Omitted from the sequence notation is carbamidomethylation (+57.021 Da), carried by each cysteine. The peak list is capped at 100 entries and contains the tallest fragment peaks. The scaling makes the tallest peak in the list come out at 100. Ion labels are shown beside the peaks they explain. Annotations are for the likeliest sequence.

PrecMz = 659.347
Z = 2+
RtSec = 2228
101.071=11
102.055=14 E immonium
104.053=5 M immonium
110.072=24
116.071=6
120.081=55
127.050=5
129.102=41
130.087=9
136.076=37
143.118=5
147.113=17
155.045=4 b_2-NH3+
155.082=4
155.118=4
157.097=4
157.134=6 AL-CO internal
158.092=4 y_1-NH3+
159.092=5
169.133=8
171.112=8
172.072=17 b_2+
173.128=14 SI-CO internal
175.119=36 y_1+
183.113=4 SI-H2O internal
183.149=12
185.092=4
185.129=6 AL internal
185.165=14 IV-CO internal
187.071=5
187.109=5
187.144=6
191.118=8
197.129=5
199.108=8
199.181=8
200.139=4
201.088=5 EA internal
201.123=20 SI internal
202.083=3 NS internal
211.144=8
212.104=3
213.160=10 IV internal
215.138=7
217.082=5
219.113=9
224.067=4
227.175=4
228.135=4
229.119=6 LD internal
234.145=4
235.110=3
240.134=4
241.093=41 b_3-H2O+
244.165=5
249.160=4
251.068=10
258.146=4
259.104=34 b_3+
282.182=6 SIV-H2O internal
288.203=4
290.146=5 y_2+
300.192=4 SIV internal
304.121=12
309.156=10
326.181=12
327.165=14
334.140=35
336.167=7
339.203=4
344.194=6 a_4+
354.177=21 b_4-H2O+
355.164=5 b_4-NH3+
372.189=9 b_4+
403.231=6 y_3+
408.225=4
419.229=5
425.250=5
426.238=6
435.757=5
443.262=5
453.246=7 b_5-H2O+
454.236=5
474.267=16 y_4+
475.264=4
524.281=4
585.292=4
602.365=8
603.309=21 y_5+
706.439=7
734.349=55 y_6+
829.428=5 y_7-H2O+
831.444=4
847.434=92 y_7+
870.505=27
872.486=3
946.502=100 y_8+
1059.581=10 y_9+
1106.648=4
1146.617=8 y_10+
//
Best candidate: GNSIVIMEALDR, high
Intensity explained: 51%; Bonds covered: 10 of 11; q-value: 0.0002; Residues the ladder does not order: G1-N2

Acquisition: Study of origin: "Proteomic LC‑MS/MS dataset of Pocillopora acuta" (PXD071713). Origin (species): Pocillopora acuta. Proteins were cut into peptides with trypsin. Run on Q Exactive HF, fragmented with HCD.